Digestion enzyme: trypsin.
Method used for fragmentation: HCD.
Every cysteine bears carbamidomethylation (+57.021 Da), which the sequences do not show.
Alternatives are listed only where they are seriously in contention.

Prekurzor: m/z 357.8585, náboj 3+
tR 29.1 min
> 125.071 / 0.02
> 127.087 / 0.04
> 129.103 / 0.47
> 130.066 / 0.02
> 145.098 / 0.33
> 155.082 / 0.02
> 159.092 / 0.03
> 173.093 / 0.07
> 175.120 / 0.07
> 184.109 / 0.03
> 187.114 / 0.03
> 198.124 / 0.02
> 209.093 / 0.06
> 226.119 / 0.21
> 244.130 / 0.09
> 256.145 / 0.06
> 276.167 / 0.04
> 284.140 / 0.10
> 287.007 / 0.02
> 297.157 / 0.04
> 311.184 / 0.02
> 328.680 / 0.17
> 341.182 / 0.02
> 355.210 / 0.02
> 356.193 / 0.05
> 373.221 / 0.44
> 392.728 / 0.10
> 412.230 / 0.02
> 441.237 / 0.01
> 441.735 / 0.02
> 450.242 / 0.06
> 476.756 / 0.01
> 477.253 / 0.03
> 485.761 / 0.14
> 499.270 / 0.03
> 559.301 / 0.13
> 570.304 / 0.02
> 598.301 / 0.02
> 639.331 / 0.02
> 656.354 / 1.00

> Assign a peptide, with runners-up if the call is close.
1) TADKPWPTR (0.99)

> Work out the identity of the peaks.
y(5) at 656.354; y(3) at 373.221; a(2) at 145.098; y(5)^2+ at 328.680; y(8)^2+ at 485.761; y(4) at 559.301; y(6)^2+ at 392.728; int PW at 284.140; int DK at 244.130; b(2) at 173.093; y(1) at 175.120; int PW-28 at 256.145; y(7)^2+ at 450.242; y(3)-17 at 356.193; y(2) at 276.167; y(3)^2+ at 187.114; Imm-W at 159.092; b(2)-18 at 155.082; y(5)-17 at 639.331; y(3)-18 at 355.210; int DKP at 341.182; y(7)-18^2+ isotope at 441.735; y(8)-18^2+ at 476.756; y(7)-18^2+ at 441.237

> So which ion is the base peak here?
m/z 656.354 corresponds to y(5), i.e. the last 5 residues (PWPTR), charge 1+.